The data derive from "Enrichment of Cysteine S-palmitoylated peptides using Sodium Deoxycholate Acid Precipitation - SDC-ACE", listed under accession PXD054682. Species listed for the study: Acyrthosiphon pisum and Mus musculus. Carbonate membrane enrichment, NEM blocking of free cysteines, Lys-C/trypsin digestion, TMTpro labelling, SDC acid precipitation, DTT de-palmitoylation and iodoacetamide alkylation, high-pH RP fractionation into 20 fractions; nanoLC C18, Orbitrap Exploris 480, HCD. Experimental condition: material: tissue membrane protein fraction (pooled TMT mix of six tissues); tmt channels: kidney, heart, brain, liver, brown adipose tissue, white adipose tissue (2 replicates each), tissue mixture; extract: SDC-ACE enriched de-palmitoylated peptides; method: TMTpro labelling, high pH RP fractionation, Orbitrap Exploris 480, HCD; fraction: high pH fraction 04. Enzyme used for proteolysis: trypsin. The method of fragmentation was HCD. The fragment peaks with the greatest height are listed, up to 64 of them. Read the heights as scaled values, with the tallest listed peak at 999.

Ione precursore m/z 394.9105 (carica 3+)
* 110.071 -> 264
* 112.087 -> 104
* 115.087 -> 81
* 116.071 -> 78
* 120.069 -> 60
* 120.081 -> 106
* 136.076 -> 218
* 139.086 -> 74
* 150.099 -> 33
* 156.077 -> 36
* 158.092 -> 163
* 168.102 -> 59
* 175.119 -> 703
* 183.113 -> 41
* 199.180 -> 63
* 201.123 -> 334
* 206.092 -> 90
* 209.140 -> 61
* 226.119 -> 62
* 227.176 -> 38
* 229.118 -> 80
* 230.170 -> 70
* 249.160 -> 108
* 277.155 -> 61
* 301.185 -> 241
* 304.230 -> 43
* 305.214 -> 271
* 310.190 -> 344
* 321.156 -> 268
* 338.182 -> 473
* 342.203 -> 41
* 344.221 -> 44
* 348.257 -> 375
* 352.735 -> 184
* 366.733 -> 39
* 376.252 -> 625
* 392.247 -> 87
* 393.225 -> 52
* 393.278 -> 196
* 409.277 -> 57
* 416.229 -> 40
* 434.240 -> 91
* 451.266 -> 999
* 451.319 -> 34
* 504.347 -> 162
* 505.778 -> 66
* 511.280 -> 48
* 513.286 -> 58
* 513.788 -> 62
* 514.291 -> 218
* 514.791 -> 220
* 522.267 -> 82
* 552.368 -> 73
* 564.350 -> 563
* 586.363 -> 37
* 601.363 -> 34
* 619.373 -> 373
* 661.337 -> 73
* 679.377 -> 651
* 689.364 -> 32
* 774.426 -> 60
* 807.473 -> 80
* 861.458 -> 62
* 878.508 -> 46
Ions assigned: 175.12: y1 +R, 338.18: y2 +Y, 451.27: y3 +L, 564.35: y4 +I, 679.38: y5 +D, 504.35: b2 +AK(tmtpro), 619.37: b3 +D, 310.19: b3 2+, 366.73: b4 2+ +I, 158.09: y1-NH3, 321.16: y2-NH3, 434.24: y3-NH3, 601.36: b3-H2O, 301.19: b3-H2O 2+, 199.18: int. IL-CO, 201.12: int. DI-CO, 227.18: int. IL, 229.12: int. DI, 249.16: int. LY-CO, 277.16: int. LY, 342.20: int. DIL, 112.09: imm(R-NH3), 136.08: imm(Y), 305.21: intact tag
Assignment: AK(tmtpro)DILYR (confidence 0.98)
PTMs: a TMTpro tag on K2 | Intensity explained: 61% | Bonds covered: 5 of 6 | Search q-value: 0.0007 | Observed mass: 1181.710 Da